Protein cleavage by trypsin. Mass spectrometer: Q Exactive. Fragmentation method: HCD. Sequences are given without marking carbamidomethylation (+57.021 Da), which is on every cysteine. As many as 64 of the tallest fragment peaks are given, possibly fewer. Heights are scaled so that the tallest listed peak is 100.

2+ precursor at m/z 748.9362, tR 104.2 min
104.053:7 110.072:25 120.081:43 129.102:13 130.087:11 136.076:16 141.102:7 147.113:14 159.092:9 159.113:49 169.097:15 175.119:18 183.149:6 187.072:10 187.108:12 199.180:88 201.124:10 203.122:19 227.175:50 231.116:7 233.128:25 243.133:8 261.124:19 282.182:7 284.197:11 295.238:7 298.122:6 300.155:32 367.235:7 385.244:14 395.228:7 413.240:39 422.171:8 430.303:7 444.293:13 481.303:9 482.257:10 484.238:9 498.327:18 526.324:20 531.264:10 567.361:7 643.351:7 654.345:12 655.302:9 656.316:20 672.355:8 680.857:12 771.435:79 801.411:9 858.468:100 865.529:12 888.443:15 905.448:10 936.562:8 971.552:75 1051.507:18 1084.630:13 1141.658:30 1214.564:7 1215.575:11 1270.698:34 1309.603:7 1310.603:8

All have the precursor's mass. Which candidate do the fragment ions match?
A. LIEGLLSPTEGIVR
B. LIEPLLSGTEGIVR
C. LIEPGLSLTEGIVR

The answer is A, LIEGLLSPTEGIVR. How many b and y ions does each candidate match? 11 for A, 5 for B and 5 for C.

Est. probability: 0.99
Fragment assignments: 175.119 y1, 187.072 int. EG, 199.180 a2, 201.124 int. LS, 227.175 b2, 243.133 int. IE, 284.197 int. GLL, 300.155 int. IEG, 385.244 a4, 395.228 b4-18, 413.240 b4, 444.293 y4, 498.327 a5, 526.324 b5, 771.435 y7, 858.468 y8, 971.552 y9, 1084.630 y10, 1141.658 y11, 1270.698 y12